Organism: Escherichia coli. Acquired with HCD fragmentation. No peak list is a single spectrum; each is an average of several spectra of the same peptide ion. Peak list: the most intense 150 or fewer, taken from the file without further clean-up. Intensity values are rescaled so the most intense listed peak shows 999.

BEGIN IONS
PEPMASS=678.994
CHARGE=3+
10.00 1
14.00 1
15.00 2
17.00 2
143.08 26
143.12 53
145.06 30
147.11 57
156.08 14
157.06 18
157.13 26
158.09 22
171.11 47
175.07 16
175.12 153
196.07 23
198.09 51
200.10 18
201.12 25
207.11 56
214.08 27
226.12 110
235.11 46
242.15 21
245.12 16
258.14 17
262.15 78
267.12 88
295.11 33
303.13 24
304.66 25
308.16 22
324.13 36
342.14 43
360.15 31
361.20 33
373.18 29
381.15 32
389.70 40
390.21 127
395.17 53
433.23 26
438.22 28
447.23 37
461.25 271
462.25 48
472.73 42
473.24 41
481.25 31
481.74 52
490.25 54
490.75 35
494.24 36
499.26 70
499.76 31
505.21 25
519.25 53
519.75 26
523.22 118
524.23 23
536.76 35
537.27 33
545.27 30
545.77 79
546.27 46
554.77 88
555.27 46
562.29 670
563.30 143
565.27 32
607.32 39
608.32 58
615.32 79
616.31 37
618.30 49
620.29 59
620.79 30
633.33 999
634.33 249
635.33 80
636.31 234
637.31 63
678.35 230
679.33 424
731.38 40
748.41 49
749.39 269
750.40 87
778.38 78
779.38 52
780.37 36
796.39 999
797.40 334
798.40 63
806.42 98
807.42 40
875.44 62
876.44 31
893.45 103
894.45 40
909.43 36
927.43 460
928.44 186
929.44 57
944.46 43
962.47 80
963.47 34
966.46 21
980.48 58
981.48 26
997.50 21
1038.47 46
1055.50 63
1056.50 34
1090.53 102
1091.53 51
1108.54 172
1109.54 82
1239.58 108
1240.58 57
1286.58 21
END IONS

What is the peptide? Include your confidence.
AAN[Deamidated]HQIIGSSQMYATAQSR, 99%

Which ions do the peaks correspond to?
- y1, 175.12
- y2, 262.15
- y3, 390.21
- y4, 461.25
- y5, 562.29
- y6, 633.33
- y7, 796.39
- y8, 927.43
- y9, 1055.50
- y12, 1286.58
- b2, 143.08
- b4, 395.17
- b4++, 198.09
- b5, 523.22
- b6, 636.31
- b7, 749.39
- b8, 806.42
- b9, 893.45
- b9++, 447.23
- b10, 980.48
- b11, 1108.54
- b11++, 554.77
- b12, 1239.58
- b12++, 620.29
- y1-NH3, 158.09
- y2-NH3, 245.12
- y3-NH3, 373.18
- y5-NH3, 545.27
- y6-H2O, 615.32
- y6-H2O++, 308.16
- y7-H2O, 778.38
- y7-H2O++, 389.70
- y8-H2O, 909.43
- y9-NH3, 1038.47
- y9-H2O++, 519.25
- b5-H2O, 505.21
- b6-H2O, 618.30
- b7-H2O, 731.38
- b9-H2O, 875.44
- b9-H2O++, 438.22
- b10-H2O, 962.47
- b10-H2O++, 481.74
- b11-H2O, 1090.53
- b11-H2O++, 545.77
- a6, 608.32
- int. IG-CO, 143.12
- int. GS, 145.06
- int. SS-H2O, 157.06
- int. IG, 171.11
- int. SS, 175.07
- int. AQ, 200.10
- int. YA-CO, 207.11
- int. YA, 235.11
- int. QI, 242.15
- int. IGS, 258.14
- int. MY-CO, 267.12
- int. MY, 295.11
- int. SSQ, 303.13
- int. AN[Deamidated]H, 324.13
- int. GSSQ, 360.15
- int. N[Deamidated]HQ, 381.15
- int. N[Deamidated]HQI, 494.24
- y4 13C, 462.25
- y9-H2O++ 13C, 519.75
- b5 13C, 524.23
- b11-H2O++ 13C, 546.27
- b11++ 13C, 555.27
- y5 13C, 563.30
- b12++ 13C, 620.79
- y6 13C, 634.33
- y6 13C2, 635.33
- b6 13C, 637.31
- b7 13C, 750.40
- y7-H2O 13C, 779.38
- y7 13C, 797.40
- y7 13C2, 798.40
- b8 13C, 807.42
- b9-H2O 13C, 876.44
- b9 13C, 894.45
- y8 13C, 928.44
- y8 13C2, 929.44
- b10-H2O 13C, 963.47
- b10 13C, 981.48
- y9 13C, 1056.50
- b11-H2O 13C, 1091.53
- b11 13C, 1109.54
- b12 13C, 1240.58

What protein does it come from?
UPF0339 protein YegP (yegP, P76402), residues 72 to 90.